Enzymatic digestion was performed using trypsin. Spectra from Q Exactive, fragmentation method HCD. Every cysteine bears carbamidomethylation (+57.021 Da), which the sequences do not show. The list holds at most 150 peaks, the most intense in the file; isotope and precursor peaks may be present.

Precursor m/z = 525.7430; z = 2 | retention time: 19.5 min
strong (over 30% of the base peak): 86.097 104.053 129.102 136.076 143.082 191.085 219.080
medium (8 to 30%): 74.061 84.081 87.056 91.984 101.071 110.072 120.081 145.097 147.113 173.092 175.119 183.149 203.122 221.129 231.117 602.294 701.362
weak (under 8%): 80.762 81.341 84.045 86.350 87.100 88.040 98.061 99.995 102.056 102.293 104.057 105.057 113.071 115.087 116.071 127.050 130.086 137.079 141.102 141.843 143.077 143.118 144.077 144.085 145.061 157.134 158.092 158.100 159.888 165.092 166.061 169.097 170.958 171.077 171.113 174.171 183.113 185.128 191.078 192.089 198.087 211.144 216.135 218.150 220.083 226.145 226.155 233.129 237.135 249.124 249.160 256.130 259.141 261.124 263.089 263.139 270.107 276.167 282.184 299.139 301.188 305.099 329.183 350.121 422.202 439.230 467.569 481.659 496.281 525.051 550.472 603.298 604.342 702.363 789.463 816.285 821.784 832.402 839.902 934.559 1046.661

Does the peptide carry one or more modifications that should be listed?
No, none.

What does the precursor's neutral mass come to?
In daltons, 1049.471, from (m/z − 1.00728) × 2.

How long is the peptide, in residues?
8 residues in total.

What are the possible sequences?
SMMVYYTR
Reliability: 99%
Could also be: none

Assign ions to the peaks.
* 175.119 = y1 +R
* 276.167 = y2 +T
* 439.230 = y3 +Y
* 602.294 = y4 +Y
* 701.362 = y5 +V
* 832.402 = y6 +M
* 219.080 = b2 +SM
* 350.121 = b3 +M
* 158.092 = y1-17
* 259.141 = y2-17
* 422.202 = y3-17
* 191.085 = a2
* 74.061 = T immonium
* 104.053 = M immonium
* 136.076 = Y immonium
* 105.057 = M immonium M+1
* 137.079 = Y immonium M+1
* 192.089 = a2 M+1
* 220.083 = b2 M+1
* 603.298 = y4 M+1
* 702.363 = y5 M+1

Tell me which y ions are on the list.
y1, y2, y3, y4, y5 and y6.

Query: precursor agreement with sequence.
By calculation the m/z is 525.7410, which means an error of +3.8 ppm.

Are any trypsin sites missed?
The peptide contains none.

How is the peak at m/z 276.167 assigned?
Identity of m/z 276.167: y2 - the last 2 residues (TR), charge 1+.